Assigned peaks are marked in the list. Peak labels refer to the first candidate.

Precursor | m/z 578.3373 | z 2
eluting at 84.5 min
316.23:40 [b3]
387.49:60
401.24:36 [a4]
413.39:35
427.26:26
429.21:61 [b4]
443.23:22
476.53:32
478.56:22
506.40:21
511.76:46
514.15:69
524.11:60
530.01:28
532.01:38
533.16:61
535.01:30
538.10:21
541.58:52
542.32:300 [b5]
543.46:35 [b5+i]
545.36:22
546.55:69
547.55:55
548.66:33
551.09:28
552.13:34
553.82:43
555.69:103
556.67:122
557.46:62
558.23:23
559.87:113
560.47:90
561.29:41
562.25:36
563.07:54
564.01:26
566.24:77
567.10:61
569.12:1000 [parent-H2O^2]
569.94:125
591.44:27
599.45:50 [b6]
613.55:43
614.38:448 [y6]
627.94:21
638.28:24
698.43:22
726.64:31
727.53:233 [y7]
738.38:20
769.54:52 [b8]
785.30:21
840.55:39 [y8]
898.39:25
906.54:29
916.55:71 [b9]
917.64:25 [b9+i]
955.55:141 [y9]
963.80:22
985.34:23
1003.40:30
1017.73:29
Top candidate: VTDLLGGLFSK[Label:13C(6)] 0.99
Bond coverage: 7 of 10
Protein's organism: Mus musculus
Residues the ladder does not order: V1-T2, G7-L8, S10-K11

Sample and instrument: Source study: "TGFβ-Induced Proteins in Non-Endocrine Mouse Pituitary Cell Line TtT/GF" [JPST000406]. The origin of the sample is Mus musculus. The sample: strain: TtT/GF; material: cultured cells; silac mix: vehicle (light) and TGFβ (heavy); fraction: fraction 12. Enzyme used for proteolysis: trypsin. Instrument for these spectra: LTQ Orbitrap. Fragment m/z values are accurate only to about 0.5.